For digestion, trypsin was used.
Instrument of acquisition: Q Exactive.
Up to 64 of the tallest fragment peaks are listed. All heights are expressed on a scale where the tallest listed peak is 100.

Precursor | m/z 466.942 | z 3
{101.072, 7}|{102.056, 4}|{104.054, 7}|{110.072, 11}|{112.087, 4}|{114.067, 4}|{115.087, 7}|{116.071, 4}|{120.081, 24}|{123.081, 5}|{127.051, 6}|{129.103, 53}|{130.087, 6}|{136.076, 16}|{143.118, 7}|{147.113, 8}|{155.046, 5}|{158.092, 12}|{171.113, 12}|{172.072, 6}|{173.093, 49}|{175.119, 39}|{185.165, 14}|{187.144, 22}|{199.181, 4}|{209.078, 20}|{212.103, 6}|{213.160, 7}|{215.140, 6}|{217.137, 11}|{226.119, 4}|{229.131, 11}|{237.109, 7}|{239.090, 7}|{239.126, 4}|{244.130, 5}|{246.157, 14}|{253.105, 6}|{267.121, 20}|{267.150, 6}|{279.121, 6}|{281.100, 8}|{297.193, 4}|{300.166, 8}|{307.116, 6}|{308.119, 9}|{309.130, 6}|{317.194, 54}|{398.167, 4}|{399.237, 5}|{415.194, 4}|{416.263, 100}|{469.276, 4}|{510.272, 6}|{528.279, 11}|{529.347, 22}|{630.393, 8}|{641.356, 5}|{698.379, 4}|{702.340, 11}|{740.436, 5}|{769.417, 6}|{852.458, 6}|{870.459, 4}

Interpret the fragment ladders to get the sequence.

The 3+ precursor ion, m/z 466.942, has neutral mass 1397.804 Da.

With water plus a proton (19.018) as the starting point, the y ladder from the C-terminus reads:
y1 175.119: +156.101 = R
y2 246.157: +71.038 = A
y3 317.194: +71.037 = A
y4 416.263: +99.069 = V
y5 529.347: +113.084 = L/I
y6 630.393: +101.046 = T
MH+ minus the last y ion: 768.42 = an unassigned stretch

For the b series, read from the N-terminus and start from a proton (1.007):
b2 172.072: +171.065 = a gap (could be G + N, in either order)
b4 415.194: +243.122 = a gap (could be D + K, or R + S, in either order)
b5 528.279: +113.085 = L/I
b6 641.356: +113.077 = L/I
b7 698.379: +57.023 = G
b8 769.417: +71.038 = A

That gives [gap 171.065][gap 243.122]LLGATLVAAR; these steps do not settle the rest. L stands for leucine or isoleucine, which have the same mass.

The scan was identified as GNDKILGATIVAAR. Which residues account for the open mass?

The gap of 171.065 is GN, calculated 171.064.
The gap of 243.122 is DK, calculated 243.122.
Total: 1397.799 Da calculated, 1397.804 Da from the precursor.

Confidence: secure
Fragment matches:
* 112.087 = Imm-R-NH3
* 143.118 = int(LG-CO)
* 155.046 = b2-NH3
* 158.092 = y1-NH3
* 171.113 = int(LG)
* 172.072 = b2
* 173.093 = int(AT)
* 175.119 = y1
* 185.165 = int(IV-CO)
* 187.144 = int(TI-CO)
* 213.160 = int(IV)
* 215.140 = int(TI)
* 229.131 = y2-NH3
* 244.130 = int(DK)
* 246.157 = y2
* 300.166 = y3-NH3
* 317.194 = y3
* 398.167 = b4-NH3
* 399.237 = y4-NH3
* 415.194 = b4
* 416.263 = y4
* 510.272 = b5-H2O
* 528.279 = b5
* 529.347 = y5
* 630.393 = y6
* 641.356 = b6
* 698.379 = b7
* 740.436 = y8-H2O
* 769.417 = b8
* 852.458 = b9-H2O